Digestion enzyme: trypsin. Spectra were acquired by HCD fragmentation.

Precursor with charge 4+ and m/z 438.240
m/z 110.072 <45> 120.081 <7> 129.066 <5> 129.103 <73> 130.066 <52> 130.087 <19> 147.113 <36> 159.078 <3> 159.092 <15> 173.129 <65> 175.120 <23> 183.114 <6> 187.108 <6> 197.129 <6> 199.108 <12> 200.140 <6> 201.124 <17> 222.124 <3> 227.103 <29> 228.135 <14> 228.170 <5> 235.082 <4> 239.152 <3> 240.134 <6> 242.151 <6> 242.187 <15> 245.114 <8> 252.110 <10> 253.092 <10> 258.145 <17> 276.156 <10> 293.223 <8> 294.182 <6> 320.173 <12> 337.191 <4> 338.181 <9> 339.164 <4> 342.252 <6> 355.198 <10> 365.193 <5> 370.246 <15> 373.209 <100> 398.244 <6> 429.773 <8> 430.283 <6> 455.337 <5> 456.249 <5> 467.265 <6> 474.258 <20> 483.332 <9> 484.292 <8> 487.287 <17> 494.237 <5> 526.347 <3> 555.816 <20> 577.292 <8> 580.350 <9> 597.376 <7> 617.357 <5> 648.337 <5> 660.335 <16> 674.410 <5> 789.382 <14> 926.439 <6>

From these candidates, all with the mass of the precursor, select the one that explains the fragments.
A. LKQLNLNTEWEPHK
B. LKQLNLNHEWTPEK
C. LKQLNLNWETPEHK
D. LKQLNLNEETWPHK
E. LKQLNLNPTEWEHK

The answer is B. Matched fragment ions of the b and y series: 7 for A, 13 for B, 7 for C, 7 for D and 7 for E.

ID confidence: confident
Annotation:
147.113 y1
276.156 y2
373.209 y3
187.108 y3++
474.258 y4
660.335 y5
789.382 y6
926.439 y7
577.292 y9++
242.187 b2
370.246 b3
483.332 b4
597.376 b5
129.103 y1-H2O
130.087 y1-NH3
258.145 y2-H2O
130.066 y2-NH3++
355.198 y3-H2O
456.249 y4-H2O
580.350 b5-NH3
342.252 a3
455.337 a4
199.108 internal-TP
200.140 internal-LN-CO
227.103 internal-PE
228.135 internal-LN
242.151 internal-QL
252.110 internal-NH
365.193 internal-LNH
484.292 internal-KQLN
494.237 internal-LNHE
110.072 imm H
159.092 imm W